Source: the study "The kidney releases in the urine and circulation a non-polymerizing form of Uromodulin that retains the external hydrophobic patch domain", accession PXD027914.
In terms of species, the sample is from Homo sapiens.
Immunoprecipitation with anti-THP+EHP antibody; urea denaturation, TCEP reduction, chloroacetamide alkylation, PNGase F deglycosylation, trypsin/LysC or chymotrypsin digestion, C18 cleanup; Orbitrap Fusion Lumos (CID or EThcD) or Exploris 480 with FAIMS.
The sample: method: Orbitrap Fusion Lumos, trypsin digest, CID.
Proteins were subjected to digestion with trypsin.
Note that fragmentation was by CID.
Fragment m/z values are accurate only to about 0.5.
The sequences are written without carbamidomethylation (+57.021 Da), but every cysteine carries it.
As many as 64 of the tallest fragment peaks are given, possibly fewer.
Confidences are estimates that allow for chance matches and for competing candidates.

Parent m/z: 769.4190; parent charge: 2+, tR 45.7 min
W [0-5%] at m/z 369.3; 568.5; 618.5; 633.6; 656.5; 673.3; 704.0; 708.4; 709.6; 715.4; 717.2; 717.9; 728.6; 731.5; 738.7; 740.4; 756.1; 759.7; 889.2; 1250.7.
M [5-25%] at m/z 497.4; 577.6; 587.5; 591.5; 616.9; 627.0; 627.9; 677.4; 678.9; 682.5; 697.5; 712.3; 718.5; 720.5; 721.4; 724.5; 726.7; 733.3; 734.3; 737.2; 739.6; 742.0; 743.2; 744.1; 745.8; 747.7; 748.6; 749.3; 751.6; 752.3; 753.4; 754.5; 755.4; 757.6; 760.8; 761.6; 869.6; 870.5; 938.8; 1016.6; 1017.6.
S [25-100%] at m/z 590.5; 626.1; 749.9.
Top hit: TWPHFTATVKPRP (very high)
Chemical formula: C73H108N20O17 | Calculated monoisotopic mass: 1536.8201 Da | Intensity explained: 35% | Backbone bonds with an ion: 7 of 12 | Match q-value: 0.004 | Species: Homo sapiens | Measured neutral mass: 1536.823 Da | Residues whose order the peaks leave open: T1-W2, T6-A7, T8-V9, P11-P13
Labelled peaks: y3 (369.3), y4 (497.4), y6 (697.5), y8 (869.6), y9 (1016.6), y10++ (577.6), y11 (1250.7), y11++ (626.1), y11-H2O++ (616.9), b6-H2O (752.3), prec-H2O++ (760.8), b6-H2O isotope (753.4), y8 isotope (870.5), y9 isotope (1017.6)